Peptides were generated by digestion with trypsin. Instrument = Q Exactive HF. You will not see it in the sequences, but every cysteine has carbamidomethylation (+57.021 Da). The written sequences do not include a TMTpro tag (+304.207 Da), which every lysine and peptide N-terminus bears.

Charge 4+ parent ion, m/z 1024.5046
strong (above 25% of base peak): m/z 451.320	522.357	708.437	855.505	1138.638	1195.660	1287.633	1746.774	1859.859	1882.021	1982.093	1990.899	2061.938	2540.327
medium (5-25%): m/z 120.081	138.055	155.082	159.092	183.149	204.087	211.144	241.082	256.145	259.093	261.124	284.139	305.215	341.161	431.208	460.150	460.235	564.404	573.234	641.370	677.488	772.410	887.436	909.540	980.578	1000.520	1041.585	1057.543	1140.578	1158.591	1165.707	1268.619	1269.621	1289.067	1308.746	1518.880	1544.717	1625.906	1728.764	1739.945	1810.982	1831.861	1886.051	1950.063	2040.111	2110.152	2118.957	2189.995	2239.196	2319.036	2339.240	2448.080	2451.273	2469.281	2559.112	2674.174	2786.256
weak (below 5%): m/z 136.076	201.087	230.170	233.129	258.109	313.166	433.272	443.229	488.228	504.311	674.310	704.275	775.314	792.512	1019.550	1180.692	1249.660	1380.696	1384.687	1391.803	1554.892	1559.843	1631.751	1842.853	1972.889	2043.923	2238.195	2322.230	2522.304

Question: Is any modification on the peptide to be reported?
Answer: None to report.

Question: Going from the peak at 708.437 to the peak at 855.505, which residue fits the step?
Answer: Subtraction gives 147.068, which matches the residue mass of phenylalanine (F) (147.068).

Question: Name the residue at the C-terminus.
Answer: K, lysine.

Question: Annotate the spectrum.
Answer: 451.320 (y1), 522.357 (y2), 708.437 (y3), 855.505 (y4), 1041.585 (y5), 1138.638 (y6), 1195.660 (y7), 1308.746 (y8), 1518.880 (y10), 1831.861 (y30++), 433.272 (b1), 504.311 (b2), 641.370 (b3), 772.410 (b4), 887.436 (b5), 1000.520 (b6), 1057.543 (b7), 1158.591 (b8), 1287.633 (b9), 1384.687 (b10), 1544.717 (b11), 1631.751 (b12), 1746.774 (b13), 1859.859 (b14), 1990.899 (b15), 2061.938 (b16), 2118.957 (b17), 2189.995 (b18), 2319.036 (b19), 2448.080 (b20), 1289.067 (b21++), 2674.174 (b22), 1140.578 (b8-H2O), 1269.621 (b9-H2O), 1728.764 (b13-H2O), 1972.889 (b15-H2O), 2043.923 (b16-H2O), 2559.112 (b21-H2O), 155.082 (int. GP), 183.149 (int. PI-CO), 201.087 (int. AE), 211.144 (int. PI), 241.082 (int. EE-H2O), 256.145 (int. PW-CO), 258.109 (int. GAE), 259.093 (int. EE), 284.139 (int. PW), 341.161 (int. GPW), 431.208 (int. PWF), 460.150 (int. PCSD), 488.228 (int. GPWF), 573.234 (int. PCSDI), 704.275 (int. PCSDIM), 120.081 (immonium F), 159.092 (immonium W), 305.215 (cleaved tag)

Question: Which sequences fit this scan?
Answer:
  QAHMDLGTEPCSDIMAGAEEEPIIGPWFWAK, almost certain

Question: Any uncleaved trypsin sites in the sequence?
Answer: Zero missed sites.

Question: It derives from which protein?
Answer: G-protein coupled receptor-associated sorting protein 1 (Gprasp1, Q920R4), residues 585 to 615.

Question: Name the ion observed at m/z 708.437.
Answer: The peak at m/z 708.437 is y3: the last 3 residues (WAK), charge 1+.

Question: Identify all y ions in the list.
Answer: y1, y2, y3, y4, y5, y6, y7, y8, y10 and y30.